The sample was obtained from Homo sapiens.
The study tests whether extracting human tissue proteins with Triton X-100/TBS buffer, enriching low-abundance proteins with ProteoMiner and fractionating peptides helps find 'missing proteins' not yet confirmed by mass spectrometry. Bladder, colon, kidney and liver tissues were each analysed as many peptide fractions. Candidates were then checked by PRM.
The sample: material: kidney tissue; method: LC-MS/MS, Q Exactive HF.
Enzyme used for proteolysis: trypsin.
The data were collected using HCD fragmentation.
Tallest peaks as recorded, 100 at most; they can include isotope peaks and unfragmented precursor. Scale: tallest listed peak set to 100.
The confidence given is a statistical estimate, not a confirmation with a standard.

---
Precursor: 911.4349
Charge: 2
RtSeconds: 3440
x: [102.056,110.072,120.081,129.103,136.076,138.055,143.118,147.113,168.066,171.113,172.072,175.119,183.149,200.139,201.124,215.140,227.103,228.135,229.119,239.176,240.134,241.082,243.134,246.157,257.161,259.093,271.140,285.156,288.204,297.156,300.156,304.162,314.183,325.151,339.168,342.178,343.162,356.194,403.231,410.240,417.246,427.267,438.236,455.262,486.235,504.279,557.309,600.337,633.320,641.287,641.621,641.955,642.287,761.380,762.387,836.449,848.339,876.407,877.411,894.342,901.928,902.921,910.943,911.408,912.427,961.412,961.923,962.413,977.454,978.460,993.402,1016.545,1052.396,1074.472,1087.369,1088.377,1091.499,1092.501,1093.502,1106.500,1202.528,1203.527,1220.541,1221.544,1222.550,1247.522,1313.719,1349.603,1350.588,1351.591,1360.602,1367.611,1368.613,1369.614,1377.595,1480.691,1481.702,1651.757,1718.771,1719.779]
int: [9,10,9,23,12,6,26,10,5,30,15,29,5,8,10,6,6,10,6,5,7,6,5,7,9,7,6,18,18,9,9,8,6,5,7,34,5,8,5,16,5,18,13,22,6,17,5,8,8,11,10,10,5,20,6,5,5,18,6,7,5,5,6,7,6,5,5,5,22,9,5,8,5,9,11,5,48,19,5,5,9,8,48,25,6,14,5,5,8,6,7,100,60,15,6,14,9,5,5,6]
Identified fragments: 175.119 y1, 304.162 y2, 417.246 y3, 504.279 y4, 633.320 y5, 761.380 y6, 876.407 y7, 977.454 y8, 1091.499 y9, 1220.541 y10, 1367.611 y11, 1480.691 y12, 1651.757 y14, 171.113 b2, 228.135 b3, 342.178 b4, 455.262 b5, 1074.472 y9-NH3, 1202.528 y10-H2O, 1349.603 y11-H2O, 1350.588 y11-NH3, 325.151 b4-NH3, 438.236 b5-NH3, 143.118 a2, 200.139 a3, 314.183 a4, 427.267 a5, 172.072 internal GN, 201.124 internal SL, 215.140 internal LE-CO, 243.134 internal LE, 271.140 internal VGN, 285.156 internal GNI, 102.056 Imm-E, 120.081 Imm-F, 762.387 y6 13C, 877.411 y7 13C, 978.460 y8 13C, 1092.501 y9 13C, 1093.502 y9 13C2, 1203.527 y10-H2O 13C, 1221.544 y10 13C, 1222.550 y10 13C2, 1351.591 y11-NH3 13C, 1368.613 y11 13C, 1369.614 y11 13C2, 1481.702 y12 13C
First choice: AVGNIFENTDQESLER
Confidence in the match: confident, 99%
Mods: none | Monoisotopic mass: 1820.8541 Da | Explained intensity: 67% | From protein: Transcriptional and immune response regulator (TCIM, Q9NR00) | Position in protein: 35-50 | Protein's organism: Homo sapiens | Observed mass: 1820.855 Da